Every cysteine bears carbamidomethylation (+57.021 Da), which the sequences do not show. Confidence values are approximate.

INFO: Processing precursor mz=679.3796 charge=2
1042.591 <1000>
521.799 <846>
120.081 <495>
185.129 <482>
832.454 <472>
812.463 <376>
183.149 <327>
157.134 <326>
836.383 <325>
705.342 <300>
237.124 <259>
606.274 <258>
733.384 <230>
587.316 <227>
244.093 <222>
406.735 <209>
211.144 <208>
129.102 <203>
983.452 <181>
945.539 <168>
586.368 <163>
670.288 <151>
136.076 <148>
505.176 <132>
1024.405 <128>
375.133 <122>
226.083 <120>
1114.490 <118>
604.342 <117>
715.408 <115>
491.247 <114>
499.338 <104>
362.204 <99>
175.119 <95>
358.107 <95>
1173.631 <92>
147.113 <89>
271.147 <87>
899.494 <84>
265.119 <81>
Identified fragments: {"129.102": "y(1)-H2O+", "147.113": "y(1)+", "157.134": "a(2)+", "183.149": "int PI-CO", "185.129": "b(2)+", "211.144": "int PI", "521.799": "y(9)++", "587.316": "y(10)++", "604.342": "y(5)+", "733.384": "y(6)+", "832.454": "y(7)+", "945.539": "y(8)+", "1042.591": "y(9)+", "1173.631": "y(10)+"}
Interpretation: ALMPIVESVRDK
Confidence: very strong
Runners-up: none in contention
Modified residues: none | Calculated monoisotopic mass: 1356.7435 Da | Precursor error: +0.8 ppm | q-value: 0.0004 | Measured neutral mass: 1356.745 Da

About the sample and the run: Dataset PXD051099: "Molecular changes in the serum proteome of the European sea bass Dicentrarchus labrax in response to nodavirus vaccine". The material is from Dicentrarchus labrax. The sample: material: blood serum. The protease used was trypsin. Instrument: Orbitrap Exploris 480.